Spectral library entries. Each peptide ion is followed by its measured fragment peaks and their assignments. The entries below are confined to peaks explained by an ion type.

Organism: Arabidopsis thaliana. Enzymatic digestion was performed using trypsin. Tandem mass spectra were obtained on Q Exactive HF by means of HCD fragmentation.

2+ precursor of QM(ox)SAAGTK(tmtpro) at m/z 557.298
101.0714=0.22 = a1
115.0871=0.02 = int(AA-CO)
143.0816=0.03 = int(AA)
159.0765=0.11 = int(SA)
212.1029=0.12 = b2-CH4SO
230.1137=0.05 = int(SAA)
235.0746=0.06 = int(M(ox)S)
258.0910=0.16 = b2-H2O
259.0750=0.53 = b2-NH3
276.1014=0.21 = b2
299.1349=0.05 = b3-CH4SO
305.2141=0.10 = tag ion
306.1118=0.03 = int(M(ox)SA)
331.7124=0.06 = y4-H2O²⁺
335.1350=0.06 = a3
345.1233=0.12 = b3-H2O
346.1069=0.63 = b3-NH3
363.1335=0.04 = b3
377.1487=0.02 = int(M(ox)SAA)
416.1593=0.11 = b4-H2O
417.1437=0.23 = b4-NH3
451.3200=0.62 = y1
487.1983=0.05 = b5-H2O
488.1814=0.03 = b5-NH3
534.3564=0.04 = y2-H2O
548.2937=0.13 = parent-H2O²⁺
552.3681=0.33 = y2
591.3788=0.14 = y3-H2O
609.3890=1.00 = y3
662.4160=0.09 = y4-H2O
680.4258=0.71 = y4
751.4630=0.16 = y5
820.4877=0.05 = y6-H2O
838.4949=0.35 = y6
Probability: 0.99